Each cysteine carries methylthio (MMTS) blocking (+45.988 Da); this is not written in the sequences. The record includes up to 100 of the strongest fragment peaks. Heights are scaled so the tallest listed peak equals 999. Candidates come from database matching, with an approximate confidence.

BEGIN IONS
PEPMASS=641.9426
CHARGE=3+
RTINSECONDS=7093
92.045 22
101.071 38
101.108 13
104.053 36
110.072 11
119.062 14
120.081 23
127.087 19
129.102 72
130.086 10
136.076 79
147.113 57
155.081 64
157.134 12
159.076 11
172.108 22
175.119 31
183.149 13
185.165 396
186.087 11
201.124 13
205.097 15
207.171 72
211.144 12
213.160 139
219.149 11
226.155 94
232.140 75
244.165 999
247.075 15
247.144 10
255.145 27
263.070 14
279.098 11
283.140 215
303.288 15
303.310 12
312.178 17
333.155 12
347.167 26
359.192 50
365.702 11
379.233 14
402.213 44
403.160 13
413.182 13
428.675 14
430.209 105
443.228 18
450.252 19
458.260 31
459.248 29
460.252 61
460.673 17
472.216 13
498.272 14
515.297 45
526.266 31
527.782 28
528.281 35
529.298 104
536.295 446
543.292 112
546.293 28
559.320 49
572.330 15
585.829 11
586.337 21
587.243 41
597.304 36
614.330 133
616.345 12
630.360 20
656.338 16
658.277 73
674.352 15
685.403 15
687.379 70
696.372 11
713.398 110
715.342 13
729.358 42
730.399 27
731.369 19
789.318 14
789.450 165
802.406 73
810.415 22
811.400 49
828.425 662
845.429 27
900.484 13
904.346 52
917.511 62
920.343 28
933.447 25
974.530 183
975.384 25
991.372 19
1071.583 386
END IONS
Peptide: RDAEDAM(ox)DAMDGAVLDGR
Est. probability: 0.70
Not ruled out: RDAEDAMDAM(ox)DGAVLDGR 0.20
From protein: Serine/arginine-rich splicing factor 2 (Srsf2, Q62093)
Taxon: Mus musculus
Fragment ions, assuming the first: 104.053 (immonium M), 175.119 (y1), 232.140 (y2), 347.167 (y3), 403.160 (b7++), 443.228 (y4-NH3), 460.252 (y4), 460.673 (b8++), 472.216 (b4), 559.320 (y5), 587.243 (b5), 630.360 (y6), 658.277 (b6), 687.379 (y7), 802.406 (y8), 920.343 (b8), 933.447 (y9), 991.372 (b9)

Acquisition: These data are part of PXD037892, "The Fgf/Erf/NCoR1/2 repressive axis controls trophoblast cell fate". The biological source of the sample is Mus musculus. Sample details: strain: TSGFP trophoblast stem cell line; material: trophoblast stem cells; genotype: Tbl1x-3xFlag overexpression; treatment: PD0325901; dose: 3 µM; extract: anti-FLAG co-immunoprecipitation of nuclear extract, on-bead digest; method: Q Exactive HF. Protease for the digest: trypsin. Fragmented by HCD.